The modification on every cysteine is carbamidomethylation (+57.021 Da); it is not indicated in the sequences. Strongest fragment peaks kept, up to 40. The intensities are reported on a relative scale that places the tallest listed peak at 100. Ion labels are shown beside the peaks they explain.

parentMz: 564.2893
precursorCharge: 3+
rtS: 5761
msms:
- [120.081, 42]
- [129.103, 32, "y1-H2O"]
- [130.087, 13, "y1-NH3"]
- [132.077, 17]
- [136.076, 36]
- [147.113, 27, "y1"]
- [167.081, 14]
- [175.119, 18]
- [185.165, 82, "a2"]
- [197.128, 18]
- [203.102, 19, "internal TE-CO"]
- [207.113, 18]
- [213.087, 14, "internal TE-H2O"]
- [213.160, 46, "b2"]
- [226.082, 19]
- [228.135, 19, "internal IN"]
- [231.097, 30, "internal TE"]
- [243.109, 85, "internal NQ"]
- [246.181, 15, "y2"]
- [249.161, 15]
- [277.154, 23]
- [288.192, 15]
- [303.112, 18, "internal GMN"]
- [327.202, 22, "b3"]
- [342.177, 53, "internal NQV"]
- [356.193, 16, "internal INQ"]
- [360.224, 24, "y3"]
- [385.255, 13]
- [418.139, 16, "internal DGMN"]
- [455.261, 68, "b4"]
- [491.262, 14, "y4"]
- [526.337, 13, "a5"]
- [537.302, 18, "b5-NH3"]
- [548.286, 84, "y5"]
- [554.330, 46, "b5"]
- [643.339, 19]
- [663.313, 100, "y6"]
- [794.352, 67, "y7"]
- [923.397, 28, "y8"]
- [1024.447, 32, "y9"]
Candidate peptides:
* VINQVLTEMDGMNVK, probability 0.99
Elemental formula: C71H123N19O24S2 | Monoisotopic mass: 1689.8430 Da | Error: +1.8 ppm | Explained intensity: 79% | Species: Nematostella vectensis | Observed mass: 1689.846 Da | Stretches of unproven order: V1-I2

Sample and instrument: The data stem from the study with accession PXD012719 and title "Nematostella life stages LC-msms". This one is from Nematostella vectensis. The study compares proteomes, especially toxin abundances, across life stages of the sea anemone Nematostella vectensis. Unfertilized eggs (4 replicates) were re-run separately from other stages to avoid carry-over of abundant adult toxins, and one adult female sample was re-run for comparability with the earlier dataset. Proteins were cut into peptides with trypsin. Run on Q Exactive, fragmented with HCD.